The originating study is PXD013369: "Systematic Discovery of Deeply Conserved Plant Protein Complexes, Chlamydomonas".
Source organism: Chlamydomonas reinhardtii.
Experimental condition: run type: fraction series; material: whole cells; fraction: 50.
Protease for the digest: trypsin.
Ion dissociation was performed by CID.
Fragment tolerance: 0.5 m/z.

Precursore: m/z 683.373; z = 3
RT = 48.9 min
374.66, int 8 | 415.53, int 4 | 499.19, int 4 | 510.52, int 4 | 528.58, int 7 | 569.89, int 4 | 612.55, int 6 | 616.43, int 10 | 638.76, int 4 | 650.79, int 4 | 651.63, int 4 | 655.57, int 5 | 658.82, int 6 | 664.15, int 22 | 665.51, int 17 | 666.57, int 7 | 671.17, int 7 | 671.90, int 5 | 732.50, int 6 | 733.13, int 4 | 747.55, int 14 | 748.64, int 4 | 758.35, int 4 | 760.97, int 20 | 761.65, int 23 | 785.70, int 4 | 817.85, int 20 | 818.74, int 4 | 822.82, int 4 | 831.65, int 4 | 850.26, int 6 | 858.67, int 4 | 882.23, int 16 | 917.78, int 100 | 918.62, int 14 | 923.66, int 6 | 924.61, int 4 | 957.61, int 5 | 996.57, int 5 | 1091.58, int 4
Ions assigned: y17^2 at 917.78, y15^2 at 817.85, y14^2 at 760.97, y16^2 at 882.23, y7 at 747.55, y7^2 at 374.66, b5 at 528.58, y9 at 957.61, b10 at 1091.58
Proposed sequence: TLAEIGFTEEPIPPHVAVK [0.90]
PTMs: none
Chemical formula: C95H150N22O28
Monoisotopic mass: 2047.0990 Da
Measured neutral mass: 2047.097 Da
Residues whose order the peaks leave open: T1-L2, G6-E10, P11-I12, P13-K19